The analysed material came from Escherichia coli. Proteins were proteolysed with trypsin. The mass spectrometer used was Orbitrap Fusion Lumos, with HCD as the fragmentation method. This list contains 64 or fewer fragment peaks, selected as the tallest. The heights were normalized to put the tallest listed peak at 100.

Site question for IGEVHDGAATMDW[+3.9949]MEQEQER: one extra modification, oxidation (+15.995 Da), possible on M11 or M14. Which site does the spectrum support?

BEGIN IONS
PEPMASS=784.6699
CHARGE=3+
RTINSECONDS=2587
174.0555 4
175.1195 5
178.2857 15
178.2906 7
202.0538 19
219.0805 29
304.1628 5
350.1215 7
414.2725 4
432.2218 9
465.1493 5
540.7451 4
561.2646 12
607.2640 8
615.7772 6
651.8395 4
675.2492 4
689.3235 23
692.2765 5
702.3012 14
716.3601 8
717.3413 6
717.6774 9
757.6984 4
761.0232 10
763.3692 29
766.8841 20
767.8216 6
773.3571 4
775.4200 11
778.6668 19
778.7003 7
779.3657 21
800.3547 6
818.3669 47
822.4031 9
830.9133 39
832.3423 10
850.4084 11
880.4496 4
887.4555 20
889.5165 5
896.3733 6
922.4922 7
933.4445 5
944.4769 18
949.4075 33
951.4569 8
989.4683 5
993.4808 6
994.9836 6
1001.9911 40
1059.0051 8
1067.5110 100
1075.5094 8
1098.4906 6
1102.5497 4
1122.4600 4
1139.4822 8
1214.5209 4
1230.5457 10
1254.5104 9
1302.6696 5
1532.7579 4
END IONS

The ion evidence from b13++ at 702.3012, y7 at 949.4075 and y9 at 1254.5104 matches a modified M11 and not a modification on M14. The position is M11, as in IGEVHDGAATM[+15.9949]DW[+3.9949]MEQEQER.

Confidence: very likely
Fragment ions:
* 818.37 = y6
* 949.41 = y7
* 689.32 = y5
* 779.37 = b8
* 778.67 = precursor-H2O+++
* 702.30 = b13++
* 561.26 = y4
* 850.41 = b9
* 832.34 = b15++
* 1254.51 = y9
* 432.22 = y3
* 607.26 = b12++
* 1139.48 = y8
* 951.46 = b10
* 767.82 = b14++
* 1098.49 = b11
* 800.35 = y6-H2O
* 896.37 = b16++
* 692.28 = y10-H2O++
* 304.16 = y2
* 933.44 = b10-H2O
* 175.12 = y1
* 540.75 = b11-H2O++
* 1122.46 = y8-NH3